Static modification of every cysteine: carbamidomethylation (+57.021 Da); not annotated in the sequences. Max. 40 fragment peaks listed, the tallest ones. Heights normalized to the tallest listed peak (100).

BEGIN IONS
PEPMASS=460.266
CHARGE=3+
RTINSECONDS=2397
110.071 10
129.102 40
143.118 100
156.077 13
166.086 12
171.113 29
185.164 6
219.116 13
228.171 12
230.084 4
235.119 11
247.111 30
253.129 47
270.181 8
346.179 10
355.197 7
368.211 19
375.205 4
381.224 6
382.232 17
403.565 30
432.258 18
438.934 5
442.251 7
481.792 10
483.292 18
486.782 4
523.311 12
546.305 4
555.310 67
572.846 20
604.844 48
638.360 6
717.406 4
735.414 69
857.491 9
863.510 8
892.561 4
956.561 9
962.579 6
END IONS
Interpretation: GLVM[Oxidation]VKPGSIKPH
Probability: 0.99
Elemental formula: C62H107N17O16S | Bonds covered: 9 of 12 | Precursor neutral mass: 1377.776 Da
Labelled peaks: 143.118 -> a2, 735.414 -> y7, 555.310 -> y10++, 604.844 -> y11++, 253.129 -> y2, 247.111 -> int VM[Oxidation], 403.565 -> y11+++, 171.113 -> b2, 572.846 -> y11-CH4SO++, 368.211 -> y7++, 483.292 -> int PGSIK, 432.258 -> y8++, 219.116 -> int VM[Oxidation]-CO, 156.077 -> y1, 228.171 -> int VK, 523.311 -> y10-CH4SO++, 235.119 -> y2-H2O, 110.071 -> imm. H, 481.792 -> y9++, 346.179 -> int VM[Oxidation]V, 863.510 -> y8, 270.181 -> b3, 355.197 -> int PGSI, 381.224 -> y3, 962.579 -> y9, 638.360 -> y6, 438.934 -> parent-CH4SO+++, 546.305 -> y10-H2O++, 375.205 -> int M[Oxidation]VK, 717.406 -> y7-H2O

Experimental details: Biological source: Homo sapiens. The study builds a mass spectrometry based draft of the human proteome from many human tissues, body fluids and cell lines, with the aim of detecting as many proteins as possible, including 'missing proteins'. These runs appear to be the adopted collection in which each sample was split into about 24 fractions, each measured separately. Fragmentation by HCD.